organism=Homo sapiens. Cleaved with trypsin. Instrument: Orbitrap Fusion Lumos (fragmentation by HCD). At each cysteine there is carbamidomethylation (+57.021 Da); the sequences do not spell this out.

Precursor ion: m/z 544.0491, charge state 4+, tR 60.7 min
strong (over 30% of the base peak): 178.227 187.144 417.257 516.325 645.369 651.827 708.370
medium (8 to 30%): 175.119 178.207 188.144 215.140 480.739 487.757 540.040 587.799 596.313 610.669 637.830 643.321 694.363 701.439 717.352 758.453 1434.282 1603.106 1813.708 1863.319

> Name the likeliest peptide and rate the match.
TLEHLQLSHDQLLEVK(gg)R (high)

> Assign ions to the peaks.
  651.827 b11^2
  645.369 y4
  708.370 b12^2
  187.144 a2
  516.325 y3
  417.257 y2
  758.453 y5
  587.799 b10^2
  175.119 y1
  610.669 y14^3
  215.140 b2

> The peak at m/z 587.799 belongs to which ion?
m/z: 587.799 | Ion: b10^2 | Description: the first 10 residues (TLEHLQLSHD), charge 2+

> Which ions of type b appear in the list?
b2, b10, b11 and b12.